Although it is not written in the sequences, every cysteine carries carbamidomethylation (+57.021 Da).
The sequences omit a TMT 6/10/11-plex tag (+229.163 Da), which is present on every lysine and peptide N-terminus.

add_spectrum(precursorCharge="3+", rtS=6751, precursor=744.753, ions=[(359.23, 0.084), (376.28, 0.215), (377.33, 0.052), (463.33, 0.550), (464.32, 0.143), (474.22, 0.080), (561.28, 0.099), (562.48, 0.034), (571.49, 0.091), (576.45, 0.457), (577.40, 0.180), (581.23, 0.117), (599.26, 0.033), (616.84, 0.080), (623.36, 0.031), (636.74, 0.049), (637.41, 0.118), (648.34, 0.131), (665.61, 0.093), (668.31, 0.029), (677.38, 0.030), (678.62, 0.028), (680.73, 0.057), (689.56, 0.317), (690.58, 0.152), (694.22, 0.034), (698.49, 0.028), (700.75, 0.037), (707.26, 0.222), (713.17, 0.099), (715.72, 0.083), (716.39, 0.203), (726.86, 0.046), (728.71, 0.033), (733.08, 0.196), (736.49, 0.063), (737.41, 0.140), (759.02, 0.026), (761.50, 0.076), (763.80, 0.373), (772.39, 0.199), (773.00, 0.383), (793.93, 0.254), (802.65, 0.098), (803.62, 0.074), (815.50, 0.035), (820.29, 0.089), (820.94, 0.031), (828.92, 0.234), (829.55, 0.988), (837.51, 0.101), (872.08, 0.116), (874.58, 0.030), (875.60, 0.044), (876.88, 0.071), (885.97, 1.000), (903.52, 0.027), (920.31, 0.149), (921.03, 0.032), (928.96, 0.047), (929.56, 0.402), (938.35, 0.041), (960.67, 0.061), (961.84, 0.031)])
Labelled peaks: y1 at 376.28, y2 at 463.33, y3 at 576.45, y4 at 689.56, y5 at 802.65, y6 at 903.52, y7 at 960.67, b4 at 668.31, b11++ at 571.49, b13++ at 665.61, b15++ at 772.39, b16++ at 828.92, b17++ at 885.97, b18-H2O++ at 920.31, y1 M+1 at 377.33, y2 M+1 at 464.32, y3 M+1 at 577.40, y4 M+1 at 690.58, y7 M+1 at 961.84
Suggested sequence: THSLGGGTGSGMGTLLISK
Reliability: low
Lower-ranked matches: THSLGGGTGSGMGTLLLSK (low)
Observed mass: 2231.237 Da

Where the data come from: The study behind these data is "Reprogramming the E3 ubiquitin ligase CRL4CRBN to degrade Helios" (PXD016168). The sample under study is from Homo sapiens. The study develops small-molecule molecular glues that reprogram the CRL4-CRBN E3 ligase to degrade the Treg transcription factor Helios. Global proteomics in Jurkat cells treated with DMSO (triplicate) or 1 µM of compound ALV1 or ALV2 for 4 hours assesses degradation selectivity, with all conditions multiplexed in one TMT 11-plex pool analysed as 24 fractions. The sample: run type: fraction series; strain: Jurkat; material: cells; health: T-cell acute lymphoblastic leukemia cell line; time: 4 hours; tmt channels: vehicle (DMSO) x3, ALV1 1 µM, ALV2 1 µM; fraction: 15. Digestion: trypsin. Spectra were acquired by CID fragmentation; the instrument was Orbitrap Fusion Lumos. Low-resolution MS/MS; allow 0.5 m/z on fragment masses.